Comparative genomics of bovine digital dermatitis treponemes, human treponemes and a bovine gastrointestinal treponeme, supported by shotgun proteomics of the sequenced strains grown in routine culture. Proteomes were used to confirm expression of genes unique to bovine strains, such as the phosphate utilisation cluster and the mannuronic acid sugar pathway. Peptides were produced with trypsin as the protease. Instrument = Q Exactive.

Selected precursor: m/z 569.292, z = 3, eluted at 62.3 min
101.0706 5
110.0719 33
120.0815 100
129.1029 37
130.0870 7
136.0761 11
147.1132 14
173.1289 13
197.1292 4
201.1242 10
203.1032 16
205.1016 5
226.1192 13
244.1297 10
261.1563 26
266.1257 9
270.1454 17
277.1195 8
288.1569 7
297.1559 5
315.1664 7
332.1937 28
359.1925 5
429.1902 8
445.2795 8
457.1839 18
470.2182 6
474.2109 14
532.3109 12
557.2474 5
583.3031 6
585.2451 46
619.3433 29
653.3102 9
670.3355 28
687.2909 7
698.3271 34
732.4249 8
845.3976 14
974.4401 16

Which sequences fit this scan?
DGFHQIFELSSIANK (confidence 99%)

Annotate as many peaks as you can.
101.0706: immonium Q
110.0719: immonium H
120.0815: immonium F
129.1029: y1-H2O
130.0870: y1-NH3
147.1132: y1
173.1289: int LS-CO
201.1242: int LS
244.1297: y2-NH3
261.1563: y2
266.1257: int HQ
270.1454: int LSS-H2O
277.1195: int FE
288.1569: int LSS
315.1664: y3-NH3
332.1937: y3
359.1925: int SSIA
429.1902: a4
445.2795: y4
457.1839: b4
470.2182: int GFHQ
532.3109: y5
557.2474: a5
585.2451: b5
619.3433: y6
670.3355: a6
698.3271: b6
732.4249: y7
845.3976: b7
974.4401: b8

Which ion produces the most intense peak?
The peak at m/z 120.0815 comes from immonium F, that is, the immonium ion of phenylalanine.

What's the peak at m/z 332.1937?
At m/z 332.1937: y3, corresponding to the last 3 residues (ANK), charge 1+.